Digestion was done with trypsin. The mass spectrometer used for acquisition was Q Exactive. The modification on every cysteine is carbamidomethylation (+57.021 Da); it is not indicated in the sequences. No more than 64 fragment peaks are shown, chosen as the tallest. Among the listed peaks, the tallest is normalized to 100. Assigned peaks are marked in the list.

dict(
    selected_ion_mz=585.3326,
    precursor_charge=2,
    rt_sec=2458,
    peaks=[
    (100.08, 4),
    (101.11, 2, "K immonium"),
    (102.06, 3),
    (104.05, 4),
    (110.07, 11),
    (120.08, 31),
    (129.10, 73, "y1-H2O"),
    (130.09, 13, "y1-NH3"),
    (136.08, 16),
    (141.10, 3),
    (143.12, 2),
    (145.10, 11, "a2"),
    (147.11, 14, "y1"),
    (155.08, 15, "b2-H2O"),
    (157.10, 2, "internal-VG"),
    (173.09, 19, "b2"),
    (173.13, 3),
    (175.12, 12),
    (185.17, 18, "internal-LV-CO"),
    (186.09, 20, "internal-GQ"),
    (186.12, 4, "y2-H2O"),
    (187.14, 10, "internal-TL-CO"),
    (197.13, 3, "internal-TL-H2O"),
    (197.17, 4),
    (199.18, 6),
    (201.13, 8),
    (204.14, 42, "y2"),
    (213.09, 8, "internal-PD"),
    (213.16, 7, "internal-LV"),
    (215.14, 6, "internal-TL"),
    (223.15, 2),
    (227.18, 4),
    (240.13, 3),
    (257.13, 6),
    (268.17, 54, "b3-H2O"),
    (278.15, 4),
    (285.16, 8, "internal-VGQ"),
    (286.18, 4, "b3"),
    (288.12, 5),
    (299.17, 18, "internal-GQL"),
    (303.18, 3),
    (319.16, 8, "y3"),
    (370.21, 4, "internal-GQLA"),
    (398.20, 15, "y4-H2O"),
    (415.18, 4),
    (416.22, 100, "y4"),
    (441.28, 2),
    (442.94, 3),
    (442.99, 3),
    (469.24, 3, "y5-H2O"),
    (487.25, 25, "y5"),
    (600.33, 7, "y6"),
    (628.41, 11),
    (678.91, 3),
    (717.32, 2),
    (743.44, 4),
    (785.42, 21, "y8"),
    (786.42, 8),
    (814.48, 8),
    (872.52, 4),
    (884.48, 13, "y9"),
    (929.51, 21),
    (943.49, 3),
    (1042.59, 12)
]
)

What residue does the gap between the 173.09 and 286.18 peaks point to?
With a residue mass of 113.08, leucine or isoleucine (L/I) matches the gap of 113.09.

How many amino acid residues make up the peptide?
It contains 12 residues.

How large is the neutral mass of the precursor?
1168.651 Da, i.e. (m/z − 1.00728) × 2.

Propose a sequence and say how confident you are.
ATLVGQLAPDGK [0.99]
Another precursor seems to contribute: KLDADLVIAGR (2+), giving y1 175.12, y3 303.18, y6 628.41, y7 743.44, y8 814.48, y9 929.51, y10 1042.59